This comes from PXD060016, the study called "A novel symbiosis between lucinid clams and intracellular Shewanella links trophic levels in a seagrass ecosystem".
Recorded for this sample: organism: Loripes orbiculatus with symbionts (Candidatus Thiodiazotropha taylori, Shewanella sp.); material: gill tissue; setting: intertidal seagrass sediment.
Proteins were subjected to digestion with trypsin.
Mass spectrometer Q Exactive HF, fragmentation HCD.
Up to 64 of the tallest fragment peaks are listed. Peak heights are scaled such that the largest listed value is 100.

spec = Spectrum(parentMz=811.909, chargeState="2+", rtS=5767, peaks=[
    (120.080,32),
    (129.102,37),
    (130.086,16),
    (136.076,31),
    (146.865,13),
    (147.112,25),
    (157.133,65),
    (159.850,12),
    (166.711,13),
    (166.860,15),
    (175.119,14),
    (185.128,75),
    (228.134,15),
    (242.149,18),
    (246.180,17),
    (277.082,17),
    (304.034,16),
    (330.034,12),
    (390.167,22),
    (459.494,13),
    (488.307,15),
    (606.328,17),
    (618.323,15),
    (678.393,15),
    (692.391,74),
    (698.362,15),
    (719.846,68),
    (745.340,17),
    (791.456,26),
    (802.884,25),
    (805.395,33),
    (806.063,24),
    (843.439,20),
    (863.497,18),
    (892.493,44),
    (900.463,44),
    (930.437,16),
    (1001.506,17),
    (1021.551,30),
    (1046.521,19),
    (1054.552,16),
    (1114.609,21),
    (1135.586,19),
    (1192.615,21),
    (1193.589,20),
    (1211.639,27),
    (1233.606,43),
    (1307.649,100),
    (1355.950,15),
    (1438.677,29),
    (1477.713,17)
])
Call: ALMDGNETVGFELVK
Confidence in the match: 99%
PTMs: none | Elemental formula: C71H115N17O24S | Monoisotopic mass: 1621.8022 Da | Bonds covered: 10 of 14 | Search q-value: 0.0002
Peaks accounted for:
120.080  imm. F
129.102  y1-H2O
130.086  y1-NH3
147.112  y1
157.133  a2
185.128  b2
246.180  y2
488.307  y4
692.391  y6
719.846  y13^2
791.456  y7
1021.551  y9
1135.586  y10
1192.615  y11
1307.649  y12
1438.677  y13